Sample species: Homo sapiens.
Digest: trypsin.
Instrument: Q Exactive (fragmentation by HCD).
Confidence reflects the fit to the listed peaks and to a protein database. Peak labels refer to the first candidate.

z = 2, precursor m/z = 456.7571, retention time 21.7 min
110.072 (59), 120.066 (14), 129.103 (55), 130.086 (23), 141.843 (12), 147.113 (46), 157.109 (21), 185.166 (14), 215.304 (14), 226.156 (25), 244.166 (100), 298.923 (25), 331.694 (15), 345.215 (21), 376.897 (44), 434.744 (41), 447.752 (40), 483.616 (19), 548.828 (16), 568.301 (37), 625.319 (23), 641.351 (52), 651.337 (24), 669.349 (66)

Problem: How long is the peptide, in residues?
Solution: 7 residues.

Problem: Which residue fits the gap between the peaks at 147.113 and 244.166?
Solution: The match is proline (P): gap 97.053, residue mass 97.053.

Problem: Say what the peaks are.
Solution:
244.166 y2
669.349 b5
129.103 y1-H2O
641.351 a5
147.113 y1
447.752 prec-H2O 2+
568.301 b4
226.156 y2-H2O
651.337 b5-H2O
130.086 y1-NH3
345.215 y3

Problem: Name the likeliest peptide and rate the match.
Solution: RWPQTPK (strong, 95%)

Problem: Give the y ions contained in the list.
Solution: y1, y2 and y3.